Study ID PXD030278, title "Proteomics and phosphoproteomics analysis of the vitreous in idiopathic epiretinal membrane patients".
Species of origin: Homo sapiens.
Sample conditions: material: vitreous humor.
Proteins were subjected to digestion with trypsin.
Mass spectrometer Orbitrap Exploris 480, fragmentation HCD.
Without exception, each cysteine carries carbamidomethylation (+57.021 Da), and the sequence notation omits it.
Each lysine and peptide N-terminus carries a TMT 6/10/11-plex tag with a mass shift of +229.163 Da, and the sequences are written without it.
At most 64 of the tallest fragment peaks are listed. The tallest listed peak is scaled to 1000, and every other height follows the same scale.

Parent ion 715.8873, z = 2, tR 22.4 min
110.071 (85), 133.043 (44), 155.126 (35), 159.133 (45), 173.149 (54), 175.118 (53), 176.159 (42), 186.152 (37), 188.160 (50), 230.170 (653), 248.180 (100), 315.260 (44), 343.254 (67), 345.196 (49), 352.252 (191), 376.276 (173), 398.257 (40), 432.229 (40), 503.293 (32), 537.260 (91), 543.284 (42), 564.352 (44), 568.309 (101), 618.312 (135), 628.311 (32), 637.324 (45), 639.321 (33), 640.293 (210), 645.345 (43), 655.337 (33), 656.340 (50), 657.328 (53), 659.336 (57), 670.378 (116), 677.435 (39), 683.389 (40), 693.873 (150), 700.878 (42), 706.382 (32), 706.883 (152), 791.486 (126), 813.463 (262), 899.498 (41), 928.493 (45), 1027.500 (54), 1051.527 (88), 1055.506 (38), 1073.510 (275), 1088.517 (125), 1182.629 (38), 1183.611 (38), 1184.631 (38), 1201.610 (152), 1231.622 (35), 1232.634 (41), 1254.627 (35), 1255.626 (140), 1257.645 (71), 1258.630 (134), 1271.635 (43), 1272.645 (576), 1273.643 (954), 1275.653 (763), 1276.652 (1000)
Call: LCDNLSTK plus a sodium ion in place of a proton (+21.982 Da), site not determined, tentative
What each peak is: 230.170 -> whole tag; 640.293 -> b3; 376.276 -> y1; 706.883 -> p-H2O²⁺; 791.486 -> y5; 1088.517 -> y7; 343.254 -> b1; 1027.500 -> a7; 928.493 -> y6; 315.260 -> a1; 564.352 -> y3; 133.043 -> imm C(cam); 677.435 -> y4; 1055.506 -> b7; 503.293 -> b2